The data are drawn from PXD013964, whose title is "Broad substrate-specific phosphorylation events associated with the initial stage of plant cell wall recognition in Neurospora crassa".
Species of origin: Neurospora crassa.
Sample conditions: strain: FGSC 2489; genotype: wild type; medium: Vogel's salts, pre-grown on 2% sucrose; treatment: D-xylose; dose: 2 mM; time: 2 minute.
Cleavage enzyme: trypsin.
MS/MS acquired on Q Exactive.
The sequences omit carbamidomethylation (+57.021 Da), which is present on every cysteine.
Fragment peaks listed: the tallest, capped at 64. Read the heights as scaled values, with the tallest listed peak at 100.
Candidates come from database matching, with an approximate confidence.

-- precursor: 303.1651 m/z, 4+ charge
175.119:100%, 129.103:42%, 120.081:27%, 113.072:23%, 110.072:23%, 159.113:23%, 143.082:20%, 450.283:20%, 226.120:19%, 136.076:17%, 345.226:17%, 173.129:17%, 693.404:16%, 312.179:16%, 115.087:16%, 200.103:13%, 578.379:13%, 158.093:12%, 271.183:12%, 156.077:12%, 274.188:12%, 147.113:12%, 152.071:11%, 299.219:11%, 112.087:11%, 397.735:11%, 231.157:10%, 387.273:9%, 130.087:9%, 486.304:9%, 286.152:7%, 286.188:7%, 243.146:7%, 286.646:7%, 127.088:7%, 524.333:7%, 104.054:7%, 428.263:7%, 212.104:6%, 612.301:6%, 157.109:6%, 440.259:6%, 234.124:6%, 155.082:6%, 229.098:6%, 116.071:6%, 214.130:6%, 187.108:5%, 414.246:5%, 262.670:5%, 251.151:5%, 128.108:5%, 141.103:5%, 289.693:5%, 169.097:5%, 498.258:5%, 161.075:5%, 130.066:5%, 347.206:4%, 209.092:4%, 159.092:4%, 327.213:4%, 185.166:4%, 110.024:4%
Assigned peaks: 175.119 y1; 450.283 y3; 578.379 y4; 289.693 y4 2+; 693.404 y5; 347.206 y5 2+; 440.259 y7 2+; 143.082 b2; 200.103 b3; 157.109 y1-H2O; 158.093 y1-NH3; 286.188 y2-NH3; 115.087 a2; 104.054 imm M; 112.087 imm R-NH3; 120.081 imm F
Peptide call: AAGMSVDKFKR (confidence 99%)
Modified residues: none; Elemental formula: C52H88N16O15S; Theoretical neutral mass: 1208.6336 Da; Precursor mass error: -1.9 ppm; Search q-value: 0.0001; Precursor neutral mass: 1208.631 Da; Residues whose order the peaks leave open: S5-V6, F9-K10